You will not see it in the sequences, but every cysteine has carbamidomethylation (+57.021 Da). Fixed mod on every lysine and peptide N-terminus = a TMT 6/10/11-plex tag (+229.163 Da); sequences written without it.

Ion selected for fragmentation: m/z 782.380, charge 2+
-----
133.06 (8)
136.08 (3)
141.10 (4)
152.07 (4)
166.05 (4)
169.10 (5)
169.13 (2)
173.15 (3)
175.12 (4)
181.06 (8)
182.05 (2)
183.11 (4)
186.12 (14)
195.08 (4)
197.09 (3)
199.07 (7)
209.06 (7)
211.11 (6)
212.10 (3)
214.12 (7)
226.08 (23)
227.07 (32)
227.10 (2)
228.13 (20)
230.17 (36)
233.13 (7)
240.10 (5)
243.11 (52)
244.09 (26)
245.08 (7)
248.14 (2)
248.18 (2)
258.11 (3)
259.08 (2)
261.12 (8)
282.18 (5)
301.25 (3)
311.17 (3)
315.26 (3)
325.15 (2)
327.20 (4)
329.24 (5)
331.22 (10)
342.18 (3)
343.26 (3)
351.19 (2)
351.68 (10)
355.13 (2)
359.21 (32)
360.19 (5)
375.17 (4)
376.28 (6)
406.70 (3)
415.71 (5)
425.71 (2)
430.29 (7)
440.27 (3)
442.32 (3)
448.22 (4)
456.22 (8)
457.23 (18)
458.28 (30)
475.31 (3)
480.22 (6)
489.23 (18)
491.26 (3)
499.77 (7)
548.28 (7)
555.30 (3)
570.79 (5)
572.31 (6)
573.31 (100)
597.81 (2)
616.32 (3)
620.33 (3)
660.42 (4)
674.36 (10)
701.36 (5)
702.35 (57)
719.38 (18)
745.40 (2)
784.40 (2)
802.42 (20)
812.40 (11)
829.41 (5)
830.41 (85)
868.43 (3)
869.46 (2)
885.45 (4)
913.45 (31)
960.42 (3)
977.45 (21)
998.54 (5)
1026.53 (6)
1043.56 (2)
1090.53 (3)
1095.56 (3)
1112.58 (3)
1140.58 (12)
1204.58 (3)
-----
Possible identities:
1) EVDEQM[+15.9949]LNVQN 0.99
Formula: C61[13C]4H107N16[15N]O25S; Calculated monoisotopic mass: 1562.7449 Da; Explained intensity: 69%; Backbone bonds with an ion: 10 of 10; Neutral mass: 1562.745 Da; Residues the ladder does not order: none
Ion assignments: y1 (133.06); internal-NV-CO (186.12); internal-NV (214.12); internal-DE-H2O (227.07); internal-LN (228.13); intact tag (230.17); internal-EQ-H2O (240.10); y2-H2O (243.11); y2-NH3 (244.09); internal-DE (245.08); internal-EQ (258.11); y2 (261.12); internal-LNV (327.20); a1 (331.22); y3-H2O (342.18); b1 (359.21); y3 (360.19); internal-M[+15.9949]LN (375.17); a2 (430.29); b2-H2O (440.27); y4-H2O (456.22); b2 (458.28); b3-H2O (555.30); b3 (573.31); a4 (674.36); b4 (702.35); a5 (802.42); b5-H2O (812.40); b5 (830.41); b6-CH4SO (913.45); b6-NH3 (960.42); b6 (977.45); b7-CH4SO (1026.53); b7 (1090.53); b8-CH4SO (1140.58); b8 (1204.58)

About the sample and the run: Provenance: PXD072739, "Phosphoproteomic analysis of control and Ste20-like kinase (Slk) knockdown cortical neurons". Species: Mus musculus. Experimental condition: material: cultured cortical neurons; time: 14-15 days in vitro; medium: Basal Medium Eagle with B-27, FBS, glucose, L-glutamine; extract: phosphopeptide enrichment; mixed conditions: control vector (channels 126-128C) and Slk knockdown shRNA (channels 129N-131). Peptides were generated by digestion with trypsin. MS/MS on Q Exactive, fragmentation by HCD.